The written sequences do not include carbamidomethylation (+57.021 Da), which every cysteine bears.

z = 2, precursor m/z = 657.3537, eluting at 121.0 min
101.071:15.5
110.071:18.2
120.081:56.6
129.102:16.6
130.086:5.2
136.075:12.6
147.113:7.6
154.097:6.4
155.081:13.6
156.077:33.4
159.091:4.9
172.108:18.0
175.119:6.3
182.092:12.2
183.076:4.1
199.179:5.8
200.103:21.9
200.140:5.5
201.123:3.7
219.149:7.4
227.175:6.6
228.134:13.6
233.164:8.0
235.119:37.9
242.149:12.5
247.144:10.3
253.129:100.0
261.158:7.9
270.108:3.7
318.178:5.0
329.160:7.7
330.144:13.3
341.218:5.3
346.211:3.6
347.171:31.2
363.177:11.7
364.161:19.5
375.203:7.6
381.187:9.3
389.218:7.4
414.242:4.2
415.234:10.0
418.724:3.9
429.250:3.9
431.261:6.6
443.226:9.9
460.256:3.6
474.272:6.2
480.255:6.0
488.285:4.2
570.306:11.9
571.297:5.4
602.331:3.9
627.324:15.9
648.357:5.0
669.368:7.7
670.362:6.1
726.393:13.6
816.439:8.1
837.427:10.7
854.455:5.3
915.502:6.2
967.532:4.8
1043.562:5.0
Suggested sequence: QAFLQVFVQPH [confident, 99%]
Modified residues: none | Chemical formula: C63H92N16O15 | Calculated mass: 1312.6928 Da | Explained intensity: 81% | Protein: Neural cell adhesion molecule 2 (Ncam2, O35136) | Protein positions: 293-303 | Species: Mus musculus | Observed mass: 1312.693 Da
Peak annotations: 101.071 [a1] | 110.071 [immonium H] | 120.081 [immonium F] | 156.077 [y1] | 172.108 [a2] | 182.092 [b2-H2O] | 183.076 [b2-NH3] | 200.103 [b2] | 200.140 [int(QV-CO)] | 219.149 [int(VF-CO)] | 228.134 [int(QV)] | 233.164 [int(FL-CO)] | 235.119 [y2-H2O] | 242.149 [int(LQ)] | 247.144 [int(VF)] | 253.129 [y2] | 261.158 [int(FL)] | 329.160 [b3-H2O] | 330.144 [b3-NH3] | 341.218 [int(LQV)] | 346.211 [int(VFV)] | 347.171 [b3] | 363.177 [y3-H2O] | 364.161 [y3-NH3] | 375.203 [int(QVF)] | 381.187 [y3] | 389.218 [int(FLQ)] | 443.226 [b4-NH3] | 460.256 [b4] | 474.272 [int(QVFV)] | 480.255 [y4] | 488.285 [int(FLQV)] | 570.306 [b5-H2O] | 627.324 [y5] | 669.368 [b6-H2O] | 726.393 [y6] | 816.439 [b7-H2O] | 837.427 [y7-NH3] | 854.455 [y7] | 915.502 [b8-H2O] | 967.532 [y8] | 1043.562 [b9-H2O]

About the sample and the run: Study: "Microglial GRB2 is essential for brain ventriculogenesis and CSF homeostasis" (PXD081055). Taxonomy: Mus musculus. Whole brain lysed in RIPA, reduced, alkylated, chloroform/methanol precipitated, LysC/trypsin digested, C18 desalted; nanoLC (nanoACQUITY C18, 180 min gradient) on Q Exactive Plus, data-dependent top-20 HCD, label-free quantification. Sample conditions: material: whole brain; genotype: wild type (Grb2 fl/fl control). Enzymatic digestion was performed using trypsin. Tandem mass spectra were obtained on Q Exactive Plus by means of HCD fragmentation.